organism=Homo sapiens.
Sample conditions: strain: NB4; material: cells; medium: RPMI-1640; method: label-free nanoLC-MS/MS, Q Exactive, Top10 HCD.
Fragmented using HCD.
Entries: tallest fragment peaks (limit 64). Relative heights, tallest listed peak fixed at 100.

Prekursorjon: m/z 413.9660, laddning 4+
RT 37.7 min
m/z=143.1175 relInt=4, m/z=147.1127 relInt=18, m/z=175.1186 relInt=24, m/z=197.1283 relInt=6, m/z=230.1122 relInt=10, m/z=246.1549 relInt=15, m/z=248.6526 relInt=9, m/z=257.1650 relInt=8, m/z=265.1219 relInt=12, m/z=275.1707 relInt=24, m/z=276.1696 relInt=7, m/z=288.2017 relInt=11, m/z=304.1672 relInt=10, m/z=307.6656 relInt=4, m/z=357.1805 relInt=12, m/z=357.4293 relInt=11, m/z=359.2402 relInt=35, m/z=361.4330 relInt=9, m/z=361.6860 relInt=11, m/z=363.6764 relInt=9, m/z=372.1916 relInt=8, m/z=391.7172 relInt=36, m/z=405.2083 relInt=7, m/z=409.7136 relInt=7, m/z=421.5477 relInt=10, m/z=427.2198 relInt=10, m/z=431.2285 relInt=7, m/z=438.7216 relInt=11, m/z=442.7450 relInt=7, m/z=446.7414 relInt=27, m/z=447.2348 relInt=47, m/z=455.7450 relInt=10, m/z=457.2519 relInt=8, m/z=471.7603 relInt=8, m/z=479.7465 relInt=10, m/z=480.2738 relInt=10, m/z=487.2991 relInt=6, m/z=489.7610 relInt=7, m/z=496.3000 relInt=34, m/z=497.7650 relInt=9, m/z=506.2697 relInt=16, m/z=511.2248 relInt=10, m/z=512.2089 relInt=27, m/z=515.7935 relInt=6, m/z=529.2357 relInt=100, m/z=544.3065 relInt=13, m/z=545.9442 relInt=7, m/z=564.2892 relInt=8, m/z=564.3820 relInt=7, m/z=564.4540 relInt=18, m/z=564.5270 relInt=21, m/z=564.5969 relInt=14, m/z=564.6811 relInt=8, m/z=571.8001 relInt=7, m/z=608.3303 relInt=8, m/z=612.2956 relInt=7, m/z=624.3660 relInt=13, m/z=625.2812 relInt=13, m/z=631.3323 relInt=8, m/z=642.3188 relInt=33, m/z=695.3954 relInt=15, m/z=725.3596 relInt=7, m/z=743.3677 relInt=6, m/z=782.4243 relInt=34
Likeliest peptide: QREDITQSAQHALR
Confidence in the match: 0.99
Lower-ranked matches: nothing close
Theoretical neutral mass: 1651.8390 Da; Error: -2.5 ppm; Intensity explained: 58%; Cleavages seen: 9 of 13; Observed mass: 1651.835 Da; Residues the ladder does not order: Q1-D4, A9-Q10
Peak identities:
175.12 → y1
230.11 → internal TQ
248.65 → y4++
265.12 → b4++
288.20 → y2
304.17 → y8+++
359.24 → y3
363.68 → b6-NH3++
372.19 → b6++
391.72 → y7++
409.71 → precursor-NH3++++
446.74 → y8-H2O++
447.23 → y8-NH3++
455.75 → y8++
496.30 → y4
506.27 → y9++
511.22 → b4-H2O
512.21 → b4-NH3
529.24 → b4
642.32 → b5
695.40 → y6
725.36 → b6-H2O
743.37 → b6
782.42 → y7